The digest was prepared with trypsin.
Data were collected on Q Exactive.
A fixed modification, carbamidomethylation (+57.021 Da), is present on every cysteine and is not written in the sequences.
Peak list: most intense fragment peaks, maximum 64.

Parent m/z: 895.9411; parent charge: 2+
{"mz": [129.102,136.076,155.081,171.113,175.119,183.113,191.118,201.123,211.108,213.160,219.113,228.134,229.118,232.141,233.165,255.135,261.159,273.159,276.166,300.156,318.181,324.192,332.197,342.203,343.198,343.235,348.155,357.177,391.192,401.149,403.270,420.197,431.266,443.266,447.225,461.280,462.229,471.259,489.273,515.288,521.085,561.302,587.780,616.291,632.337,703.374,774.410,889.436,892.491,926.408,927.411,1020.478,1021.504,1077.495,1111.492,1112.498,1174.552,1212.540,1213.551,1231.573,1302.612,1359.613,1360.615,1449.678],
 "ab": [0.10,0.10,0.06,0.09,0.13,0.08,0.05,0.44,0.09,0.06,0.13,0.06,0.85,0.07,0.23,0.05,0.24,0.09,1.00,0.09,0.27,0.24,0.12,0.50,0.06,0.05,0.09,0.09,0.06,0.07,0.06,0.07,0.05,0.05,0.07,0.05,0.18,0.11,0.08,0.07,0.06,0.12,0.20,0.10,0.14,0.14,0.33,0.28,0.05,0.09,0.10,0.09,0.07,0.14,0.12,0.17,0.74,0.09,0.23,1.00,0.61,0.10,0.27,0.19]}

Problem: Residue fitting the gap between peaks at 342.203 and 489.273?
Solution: A gap of 147.070 fits phenylalanine (F), residue mass 147.068.

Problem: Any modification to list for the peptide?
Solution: No modifications to list.

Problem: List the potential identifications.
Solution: EVLFAGPGMDAAAVADTR - near certain, 99%

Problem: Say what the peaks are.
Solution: y1 = 175.119 | y2 = 276.166 | y3 = 391.192 | y4 = 462.229 | y5 = 561.302 | y6 = 632.337 | y7 = 703.374 | y8 = 774.410 | y9 = 889.436 | y10 = 1020.478 | y11 = 1077.495 | y12 = 1174.552 | y12++ = 587.780 | y13 = 1231.573 | y13++ = 616.291 | y14 = 1302.612 | y15 = 1449.678 | b2 = 229.118 | b3 = 342.203 | b4 = 489.273 | b2-H2O = 211.108 | b3-H2O = 324.192 | b4-H2O = 471.259 | a2 = 201.123 | int GP = 155.081 | int AV = 171.113 | int FA-CO = 191.118 | int VL = 213.160 | int FA = 219.113 | int LF-CO = 233.165 | int LF = 261.159 | int LFA = 332.197 | int AVAD = 357.177 | int PGMD = 401.149 | int VLFA = 431.266